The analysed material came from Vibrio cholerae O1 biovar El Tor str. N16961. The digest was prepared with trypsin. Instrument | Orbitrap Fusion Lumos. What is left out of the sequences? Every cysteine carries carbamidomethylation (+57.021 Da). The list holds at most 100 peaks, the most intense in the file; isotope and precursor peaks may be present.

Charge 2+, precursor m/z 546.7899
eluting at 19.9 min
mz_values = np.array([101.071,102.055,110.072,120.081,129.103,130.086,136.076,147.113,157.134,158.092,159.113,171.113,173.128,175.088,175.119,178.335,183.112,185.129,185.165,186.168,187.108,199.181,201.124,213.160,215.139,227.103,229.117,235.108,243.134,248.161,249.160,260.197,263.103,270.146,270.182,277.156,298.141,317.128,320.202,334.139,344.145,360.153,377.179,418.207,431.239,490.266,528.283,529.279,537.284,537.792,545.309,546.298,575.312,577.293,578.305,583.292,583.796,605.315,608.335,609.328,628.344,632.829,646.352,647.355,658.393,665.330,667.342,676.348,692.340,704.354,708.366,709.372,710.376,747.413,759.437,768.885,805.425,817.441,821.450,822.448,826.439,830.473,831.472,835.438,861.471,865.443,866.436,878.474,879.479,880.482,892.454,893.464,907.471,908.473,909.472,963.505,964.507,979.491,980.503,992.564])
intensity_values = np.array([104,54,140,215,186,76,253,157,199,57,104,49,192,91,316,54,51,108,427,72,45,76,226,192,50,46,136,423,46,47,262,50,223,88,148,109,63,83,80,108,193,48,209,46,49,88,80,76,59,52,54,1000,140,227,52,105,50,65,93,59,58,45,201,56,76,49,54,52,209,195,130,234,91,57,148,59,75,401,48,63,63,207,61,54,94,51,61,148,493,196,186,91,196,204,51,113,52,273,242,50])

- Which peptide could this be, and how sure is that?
  ISSLSMDLAR, probability 99%

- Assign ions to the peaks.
  175.119 y1, 979.491 y9, 201.124 b2, 692.340 y6, 173.128 a2, 892.454 y8, 893.464 y8 13C, 270.146 b3-H2O, 805.425 y7, 158.092 y1-NH3, 183.112 b2-H2O
Apparently also in the isolation window: VLGLTATPYR [z=2] - 213.160 b2, 270.182 b3, 708.366 y6, 821.450 y7, 878.474 y8